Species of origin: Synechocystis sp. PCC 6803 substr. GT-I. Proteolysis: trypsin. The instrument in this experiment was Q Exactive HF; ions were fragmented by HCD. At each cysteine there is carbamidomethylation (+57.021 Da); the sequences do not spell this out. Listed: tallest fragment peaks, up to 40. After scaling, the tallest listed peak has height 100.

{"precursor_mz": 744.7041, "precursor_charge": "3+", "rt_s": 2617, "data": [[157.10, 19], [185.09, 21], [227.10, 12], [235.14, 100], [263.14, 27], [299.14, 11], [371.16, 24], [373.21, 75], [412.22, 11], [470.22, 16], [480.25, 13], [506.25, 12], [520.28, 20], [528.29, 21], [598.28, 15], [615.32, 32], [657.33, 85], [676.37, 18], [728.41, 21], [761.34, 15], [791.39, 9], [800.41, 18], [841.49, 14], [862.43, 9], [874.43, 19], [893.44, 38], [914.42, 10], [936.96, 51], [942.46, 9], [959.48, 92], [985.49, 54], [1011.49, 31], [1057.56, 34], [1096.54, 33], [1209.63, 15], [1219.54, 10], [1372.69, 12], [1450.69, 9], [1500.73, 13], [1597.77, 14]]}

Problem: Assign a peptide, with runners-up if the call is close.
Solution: VYPSGEVQYLHPADGVFPEK
Conf.: confident, 99%

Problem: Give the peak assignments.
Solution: 157.10 int(GV), 185.09 int(PS), 227.10 int(PE), 235.14 a2+, 263.14 b2+, 371.16 int(PSGE), 373.21 y3+, 470.22 int(PSGEV), 480.25 y9++, 520.28 y4+, 598.28 int(PSGEVQ), 657.33 y18+++, 676.37 y6+, 791.39 y7+, 800.41 y14++, 862.43 y8+, 893.44 y16++, 936.96 y17++, 942.46 y9-NH3+, 959.48 y9+, 985.49 y18++, 1096.54 y10+, 1209.63 y11+, 1372.69 y12+